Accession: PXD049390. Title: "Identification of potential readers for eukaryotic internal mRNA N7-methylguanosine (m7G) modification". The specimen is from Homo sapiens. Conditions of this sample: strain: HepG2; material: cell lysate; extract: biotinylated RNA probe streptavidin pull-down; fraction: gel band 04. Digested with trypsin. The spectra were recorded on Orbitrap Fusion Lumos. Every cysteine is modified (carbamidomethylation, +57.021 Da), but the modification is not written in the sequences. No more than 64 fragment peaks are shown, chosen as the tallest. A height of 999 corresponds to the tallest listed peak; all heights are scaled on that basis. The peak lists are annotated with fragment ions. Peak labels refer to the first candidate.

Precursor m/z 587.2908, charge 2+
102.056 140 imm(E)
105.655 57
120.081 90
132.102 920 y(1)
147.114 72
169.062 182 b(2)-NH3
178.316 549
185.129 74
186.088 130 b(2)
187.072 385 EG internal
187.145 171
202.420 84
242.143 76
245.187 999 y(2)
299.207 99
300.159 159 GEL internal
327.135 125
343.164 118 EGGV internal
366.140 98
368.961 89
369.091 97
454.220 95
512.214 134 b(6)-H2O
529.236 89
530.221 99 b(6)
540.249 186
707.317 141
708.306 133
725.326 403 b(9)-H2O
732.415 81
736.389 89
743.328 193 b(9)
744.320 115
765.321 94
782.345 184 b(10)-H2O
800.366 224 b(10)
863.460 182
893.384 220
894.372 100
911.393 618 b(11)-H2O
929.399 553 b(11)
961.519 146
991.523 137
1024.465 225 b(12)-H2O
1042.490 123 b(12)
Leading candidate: GQGGTEGGVGELI
How sure: 99%
Formula: C48H80N14O20 | Calculated mass: 1172.5673 Da | Bond coverage: 6 of 12 | Neutral mass: 1172.567 Da | Residues whose order the peaks leave open: G1-Q2, G3-E6, G7-V9